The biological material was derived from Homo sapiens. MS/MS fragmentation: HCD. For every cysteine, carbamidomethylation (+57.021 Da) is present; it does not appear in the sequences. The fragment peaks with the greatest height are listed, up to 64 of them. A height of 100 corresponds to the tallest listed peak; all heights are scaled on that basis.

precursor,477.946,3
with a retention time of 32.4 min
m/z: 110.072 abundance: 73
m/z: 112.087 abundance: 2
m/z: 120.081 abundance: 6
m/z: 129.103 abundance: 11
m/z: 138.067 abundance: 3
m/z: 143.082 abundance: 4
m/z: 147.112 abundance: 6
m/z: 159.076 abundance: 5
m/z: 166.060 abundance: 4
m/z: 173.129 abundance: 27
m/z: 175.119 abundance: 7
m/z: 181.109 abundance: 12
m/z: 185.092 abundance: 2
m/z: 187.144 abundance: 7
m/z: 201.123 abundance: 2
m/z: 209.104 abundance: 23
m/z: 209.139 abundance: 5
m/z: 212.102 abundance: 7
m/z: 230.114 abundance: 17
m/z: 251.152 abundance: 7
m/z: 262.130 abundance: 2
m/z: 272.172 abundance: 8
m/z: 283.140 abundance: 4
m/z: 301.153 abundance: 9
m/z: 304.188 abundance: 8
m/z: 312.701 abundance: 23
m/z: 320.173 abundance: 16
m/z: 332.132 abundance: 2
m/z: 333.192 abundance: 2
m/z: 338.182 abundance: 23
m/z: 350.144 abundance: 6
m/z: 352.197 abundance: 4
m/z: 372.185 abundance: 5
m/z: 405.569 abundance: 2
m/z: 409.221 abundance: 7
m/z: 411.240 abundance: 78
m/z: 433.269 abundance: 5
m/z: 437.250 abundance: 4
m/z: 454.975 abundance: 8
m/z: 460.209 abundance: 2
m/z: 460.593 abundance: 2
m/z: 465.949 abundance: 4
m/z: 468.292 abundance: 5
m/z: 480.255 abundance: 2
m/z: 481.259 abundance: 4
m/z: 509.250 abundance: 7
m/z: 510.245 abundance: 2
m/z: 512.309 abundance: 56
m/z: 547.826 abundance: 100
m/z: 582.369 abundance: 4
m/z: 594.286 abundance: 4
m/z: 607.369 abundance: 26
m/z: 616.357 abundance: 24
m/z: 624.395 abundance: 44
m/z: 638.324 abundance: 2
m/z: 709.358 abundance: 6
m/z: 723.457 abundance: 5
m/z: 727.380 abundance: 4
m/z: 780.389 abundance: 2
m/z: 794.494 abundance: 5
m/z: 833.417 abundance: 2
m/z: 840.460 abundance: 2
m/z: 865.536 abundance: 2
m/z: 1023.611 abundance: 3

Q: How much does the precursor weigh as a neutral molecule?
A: 1430.816 Da, from (m/z − 1.00728) × 3.

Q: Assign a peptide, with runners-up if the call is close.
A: {"SLHAASAAVPVRPR": 0.99}

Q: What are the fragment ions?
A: y11^2 547.826, y3-17 411.240, immonium H 110.072, y10^2 512.309, y5 624.395, a2 173.129, y5-17 607.369, y12^2 616.357, b3 338.182, internal HA 209.104, y5^2 312.701, internal AAS 230.114, b3-18 320.173, internal HA-28 181.109, internal AASA 301.153, y2 272.172, y5-17^2 304.188, b4 409.221, y1 175.119, internal LH 251.152, internal AAS-18 212.102, b8 709.358, y6 723.457, y7 794.494, y8^2 433.269, internal AS 159.076, internal AA 143.082, y10 1023.611, y8 865.536, immonium R-17 112.087, b5 480.255, b7 638.324, b2 201.123

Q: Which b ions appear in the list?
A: b2, b3, b4, b5, b7 and b8.

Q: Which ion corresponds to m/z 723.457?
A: mz=723.457; ion=y6; description=the last 6 residues (VPVRPR), charge 1+

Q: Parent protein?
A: Cyclin-I2 (CCNI2, Q6ZMN8), residues 66 to 79.